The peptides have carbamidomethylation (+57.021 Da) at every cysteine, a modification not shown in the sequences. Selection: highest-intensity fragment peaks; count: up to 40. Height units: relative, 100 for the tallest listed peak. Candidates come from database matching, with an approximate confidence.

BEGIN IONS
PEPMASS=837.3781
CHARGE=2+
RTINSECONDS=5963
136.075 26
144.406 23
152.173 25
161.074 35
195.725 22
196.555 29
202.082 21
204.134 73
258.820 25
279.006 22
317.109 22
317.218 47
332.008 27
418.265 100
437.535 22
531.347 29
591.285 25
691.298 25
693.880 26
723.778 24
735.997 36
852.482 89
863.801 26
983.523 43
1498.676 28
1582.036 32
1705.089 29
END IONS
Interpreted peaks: 418.265: y(4), 852.482: y(8), 204.134: y(2), 317.218: y(3), 983.523: y(9), 161.074: a(2), 531.347: y(5), 136.075: imm Y, 317.109: internal SND, 202.082: internal SN
Suggested sequence: GMSNDDAMSAYITLGK, probability 0.90
Modifications: none; Chemical formula: C69H112N18O26S2; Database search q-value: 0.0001; Protein match: Acyl-CoA binding domain containing 7 (ACBD7, A0A671UQK5); Precursor neutral mass: 1672.742 Da

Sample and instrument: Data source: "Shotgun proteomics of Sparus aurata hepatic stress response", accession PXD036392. Sample from Sparus aurata. The sample: material: liver; trial: overcrowding; time: 54 days. Protease: trypsin. Recorded on Q Exactive.